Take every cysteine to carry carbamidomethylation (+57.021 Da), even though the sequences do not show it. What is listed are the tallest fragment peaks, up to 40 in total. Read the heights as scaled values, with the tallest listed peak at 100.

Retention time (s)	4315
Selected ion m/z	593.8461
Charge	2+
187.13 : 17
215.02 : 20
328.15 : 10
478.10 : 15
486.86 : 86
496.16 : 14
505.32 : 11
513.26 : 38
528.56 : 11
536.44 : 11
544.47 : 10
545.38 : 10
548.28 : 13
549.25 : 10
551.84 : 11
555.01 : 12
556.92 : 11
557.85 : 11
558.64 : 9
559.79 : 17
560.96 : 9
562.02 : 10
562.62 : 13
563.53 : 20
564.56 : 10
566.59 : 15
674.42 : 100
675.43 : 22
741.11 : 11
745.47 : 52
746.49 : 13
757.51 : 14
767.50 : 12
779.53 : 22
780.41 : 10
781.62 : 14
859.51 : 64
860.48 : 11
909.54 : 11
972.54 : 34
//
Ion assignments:
187.13	a2
215.02	b2
328.15	b3
486.86	y9++
496.16	b5-NH3
513.26	b5
544.47	y10++
674.42	y6
675.43	y6 M+1
745.47	y7
746.49	y7 M+1
757.51	b7
859.51	y8
860.48	y8 M+1
972.54	y9
Potential peptides:
  VDLNAPFIVAK (prob. 99%)
Mass error: +1.6 ppm
Explained intensity: 62%
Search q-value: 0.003
Order taken from the database: P6-F7, I8-K11

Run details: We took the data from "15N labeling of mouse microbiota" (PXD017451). Experimental condition: organism: Mus musculus gut microbiota; material: stool; treatment: 15N-labelled diet; mixture: labelled sample plus unlabelled day 0 reference. enzyme=trypsin. MS2 spectra: CID, acquired on LTQ Orbitrap Elite. The fragment scans are low resolution (about ±0.5 m/z).